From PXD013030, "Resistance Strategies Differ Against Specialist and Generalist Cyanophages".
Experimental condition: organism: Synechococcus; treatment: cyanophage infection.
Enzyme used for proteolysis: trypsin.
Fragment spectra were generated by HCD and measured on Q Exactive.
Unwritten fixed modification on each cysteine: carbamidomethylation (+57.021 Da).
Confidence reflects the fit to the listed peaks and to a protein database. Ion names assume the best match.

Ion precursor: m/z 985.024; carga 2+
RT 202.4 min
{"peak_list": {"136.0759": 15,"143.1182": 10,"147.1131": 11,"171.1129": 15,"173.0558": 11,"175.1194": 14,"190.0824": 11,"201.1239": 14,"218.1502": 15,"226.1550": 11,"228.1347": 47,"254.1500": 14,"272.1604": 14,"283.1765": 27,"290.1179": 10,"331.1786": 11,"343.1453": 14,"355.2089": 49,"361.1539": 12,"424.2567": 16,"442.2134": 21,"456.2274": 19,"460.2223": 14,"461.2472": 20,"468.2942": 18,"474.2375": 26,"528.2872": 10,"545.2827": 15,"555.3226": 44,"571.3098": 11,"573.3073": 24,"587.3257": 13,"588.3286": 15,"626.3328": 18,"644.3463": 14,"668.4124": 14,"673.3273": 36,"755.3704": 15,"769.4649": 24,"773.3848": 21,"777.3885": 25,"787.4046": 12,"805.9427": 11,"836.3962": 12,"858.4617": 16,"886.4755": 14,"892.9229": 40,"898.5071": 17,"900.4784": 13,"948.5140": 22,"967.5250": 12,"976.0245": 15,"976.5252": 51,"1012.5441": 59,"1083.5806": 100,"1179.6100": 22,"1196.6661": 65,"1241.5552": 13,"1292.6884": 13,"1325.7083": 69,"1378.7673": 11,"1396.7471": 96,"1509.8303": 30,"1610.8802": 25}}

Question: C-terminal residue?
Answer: Lysine, symbol K.

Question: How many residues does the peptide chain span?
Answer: Residues: 19.

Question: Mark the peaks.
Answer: {"y10": 1083.5806, "y13": 1396.7471, "y12": 1325.7083, "y11": 1196.6661, "y9": 1012.5441, "y3": 355.2089, "b3": 228.1347, "y5": 555.3226, "y14": 1509.8303, "y15": 1610.8802, "b6": 573.3073, "y7": 769.4649, "b5-H2O": 442.2134, "b8": 773.3848, "y4": 468.2942, "b7-H2O": 626.3328, "y8": 898.5071, "y2": 218.1502, "precursor-H2O²⁺": 976.0245, "b2": 171.1129, "b8-H2O": 755.3704, "b5": 460.2223, "b9": 886.4755, "y6": 668.4124, "b7": 644.3463, "y2-NH3": 201.1239, "internal AGMT": 361.1539, "y1": 147.1131, "y15²⁺": 805.9427, "a2": 143.1182, "internal GMT": 290.1179}

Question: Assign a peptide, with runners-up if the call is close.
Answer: {"VAGMTLAELANETLSLHAK": "99%"}

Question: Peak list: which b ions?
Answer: b2, b3, b5, b6, b7, b8 and b9.

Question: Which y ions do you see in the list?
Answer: y1, y2, y3, y4, y5, y6, y7, y8, y9, y10, y11, y12, y13, y14 and y15.

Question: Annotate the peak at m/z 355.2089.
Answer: m/z 355.2089, ion y3, the last 3 residues (HAK), charge 1+.